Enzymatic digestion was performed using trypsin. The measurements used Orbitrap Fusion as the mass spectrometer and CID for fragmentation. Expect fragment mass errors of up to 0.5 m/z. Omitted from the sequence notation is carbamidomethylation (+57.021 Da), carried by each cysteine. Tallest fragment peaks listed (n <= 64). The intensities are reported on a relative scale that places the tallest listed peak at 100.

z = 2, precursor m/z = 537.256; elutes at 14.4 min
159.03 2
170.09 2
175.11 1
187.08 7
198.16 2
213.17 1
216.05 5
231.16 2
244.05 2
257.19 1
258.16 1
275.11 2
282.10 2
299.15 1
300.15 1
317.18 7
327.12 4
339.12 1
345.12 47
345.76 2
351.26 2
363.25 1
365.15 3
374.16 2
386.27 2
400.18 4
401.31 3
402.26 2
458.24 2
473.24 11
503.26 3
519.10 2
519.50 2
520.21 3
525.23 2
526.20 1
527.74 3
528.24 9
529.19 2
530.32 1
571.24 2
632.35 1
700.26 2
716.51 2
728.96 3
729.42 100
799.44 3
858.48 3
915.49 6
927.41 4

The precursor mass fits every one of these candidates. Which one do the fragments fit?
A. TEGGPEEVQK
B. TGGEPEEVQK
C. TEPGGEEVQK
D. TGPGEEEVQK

TGGEPEEVQK (B).

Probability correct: 0.99
Interpreted peaks: 729.42 y_6 | 345.12 b_4 | 528.24 prec-H2O++ | 317.18 a_4 | 915.49 y_8 | 216.05 b_3 | 327.12 b_4-H2O | 927.41 b_9 | 858.48 y_7 | 365.15 y_6++ | 799.44 b_8 | 503.26 y_4 | 159.03 b_2 | 700.26 b_7 | 571.24 b_6